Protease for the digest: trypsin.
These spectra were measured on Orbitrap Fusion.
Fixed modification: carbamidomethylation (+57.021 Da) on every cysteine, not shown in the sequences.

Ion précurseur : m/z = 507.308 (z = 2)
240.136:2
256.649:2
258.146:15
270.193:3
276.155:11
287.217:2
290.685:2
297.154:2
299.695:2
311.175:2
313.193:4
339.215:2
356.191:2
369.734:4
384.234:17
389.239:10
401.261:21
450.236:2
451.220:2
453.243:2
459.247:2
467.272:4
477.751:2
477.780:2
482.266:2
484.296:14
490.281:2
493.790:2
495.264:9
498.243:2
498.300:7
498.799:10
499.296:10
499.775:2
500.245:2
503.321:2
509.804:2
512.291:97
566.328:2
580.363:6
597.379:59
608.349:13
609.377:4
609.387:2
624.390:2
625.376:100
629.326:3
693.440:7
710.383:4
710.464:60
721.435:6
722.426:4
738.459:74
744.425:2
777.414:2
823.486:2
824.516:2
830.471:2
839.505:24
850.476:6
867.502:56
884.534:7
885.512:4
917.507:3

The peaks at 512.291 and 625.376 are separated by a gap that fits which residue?
The gap comes to 113.085. The residue that fits is leucine or isoleucine (L/I), residue mass 113.084.

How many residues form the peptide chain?
It contains 8 residues.

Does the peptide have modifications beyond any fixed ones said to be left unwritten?
No, none to report.

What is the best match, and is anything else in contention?
RINQLIEK
Match confidence: very strong, 99%

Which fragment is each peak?
276.155 is y2+, 389.239 is y3+, 744.425 is y6+, 270.193 is b2+, 384.234 is b3+, 512.291 is b4+, 256.649 is b4++, 625.376 is b5+, 313.193 is b5++, 738.459 is b6+, 369.734 is b6++, 867.502 is b7+, 258.146 is y2-H2O+, 839.505 is y7-H2O+, 495.264 is b4-NH3+, 608.349 is b5-NH3+, 721.435 is b6-NH3+, 850.476 is b7-NH3+, 484.296 is a4+, 597.379 is a5+, 710.464 is a6+, 498.300 is parent-H2O++, 498.799 is parent-NH3++, 356.191 is INQ internal, 499.296 is parent-NH3++ iso1

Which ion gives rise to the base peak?
The peak at m/z 625.376 is assigned to b5+, which represents the first 5 residues (RINQL), charge 1+.